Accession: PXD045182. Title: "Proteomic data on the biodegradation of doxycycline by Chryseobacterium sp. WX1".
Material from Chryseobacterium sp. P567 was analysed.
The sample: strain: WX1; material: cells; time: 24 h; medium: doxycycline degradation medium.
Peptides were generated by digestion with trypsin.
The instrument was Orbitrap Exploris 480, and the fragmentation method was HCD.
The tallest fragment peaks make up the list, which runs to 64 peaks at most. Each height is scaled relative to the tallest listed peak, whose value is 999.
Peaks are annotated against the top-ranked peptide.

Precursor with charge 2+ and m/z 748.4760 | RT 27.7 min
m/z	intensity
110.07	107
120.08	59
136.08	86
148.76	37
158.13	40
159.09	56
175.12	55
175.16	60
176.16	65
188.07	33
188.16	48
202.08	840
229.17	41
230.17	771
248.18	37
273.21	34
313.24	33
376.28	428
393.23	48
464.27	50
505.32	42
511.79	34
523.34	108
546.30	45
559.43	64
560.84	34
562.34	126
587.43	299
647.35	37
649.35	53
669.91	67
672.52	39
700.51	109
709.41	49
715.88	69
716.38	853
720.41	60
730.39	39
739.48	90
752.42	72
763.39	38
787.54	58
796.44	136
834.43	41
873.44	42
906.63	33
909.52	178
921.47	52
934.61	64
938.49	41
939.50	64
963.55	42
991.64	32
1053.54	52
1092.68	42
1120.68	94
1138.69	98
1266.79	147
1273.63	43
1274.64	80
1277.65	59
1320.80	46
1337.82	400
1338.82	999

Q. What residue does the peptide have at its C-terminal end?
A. Lysine [K].

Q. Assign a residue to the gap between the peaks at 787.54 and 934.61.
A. The separation is 147.07, consistent with phenylalanine (F) at residue mass 147.07.

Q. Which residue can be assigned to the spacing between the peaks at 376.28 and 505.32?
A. The gap is 129.04, which matches glutamate (E), residue mass 129.04.

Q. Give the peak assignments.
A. y1 (376.28); y2 (505.32); y3 (562.34); y4 (709.41); y5 (796.44); y6 (909.52); b1 (587.43); b2 (700.51); b3 (787.54); b4 (934.61); b5 (991.64); b6 (1120.68); b6++ (560.84); a1 (559.43); a2 (672.52); a6 (1092.68); imm(F) (120.08); intact tag (230.17)

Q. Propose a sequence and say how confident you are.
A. [TMT6plex]-K[TMT6plex]ISFGEK[TMT6plex]
Est. probability: 0.99
Other contenders: none